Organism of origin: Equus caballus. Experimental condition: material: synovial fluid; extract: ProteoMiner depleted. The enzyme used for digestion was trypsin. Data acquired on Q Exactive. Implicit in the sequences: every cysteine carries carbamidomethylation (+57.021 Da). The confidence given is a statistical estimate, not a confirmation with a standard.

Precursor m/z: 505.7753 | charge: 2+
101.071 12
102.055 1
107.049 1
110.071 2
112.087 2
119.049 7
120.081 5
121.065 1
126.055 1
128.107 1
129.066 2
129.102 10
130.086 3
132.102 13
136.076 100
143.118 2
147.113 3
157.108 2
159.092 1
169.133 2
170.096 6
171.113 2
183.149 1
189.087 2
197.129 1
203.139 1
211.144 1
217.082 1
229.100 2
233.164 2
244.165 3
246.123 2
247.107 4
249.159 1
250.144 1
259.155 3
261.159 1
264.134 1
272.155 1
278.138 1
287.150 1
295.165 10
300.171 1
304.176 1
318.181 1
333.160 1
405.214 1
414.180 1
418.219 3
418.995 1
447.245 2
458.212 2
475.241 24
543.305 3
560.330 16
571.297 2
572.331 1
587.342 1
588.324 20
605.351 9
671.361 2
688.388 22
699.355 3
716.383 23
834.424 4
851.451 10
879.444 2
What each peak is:
  132.102 y1
  295.165 y2
  304.176 b2
  418.219 b3
  475.241 b4
  588.324 b5
  716.383 b6
  879.444 b7
  405.214 y3-H2O
  287.150 b2-NH3
  458.212 b4-NH3
  571.297 b5-NH3
  699.355 b6-NH3
  447.245 a4
  560.330 a5
  688.388 a6
  851.451 a7
  143.118 internal-GL-CO
  171.113 internal-GL
  101.071 imm Q
  112.087 imm R-NH3
  120.081 imm F
  136.076 imm Y
Peptide: RFNGLQYL
Probability: 99%
Molecular formula: C47H71N13O12
Matched intensity: 73%
Backbone bonds with an ion: 6 of 7
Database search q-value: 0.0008
Observed mass: 1009.536 Da
Peptide ends: one end was not made by the enzyme
Order not shown by the fragments: R1-F2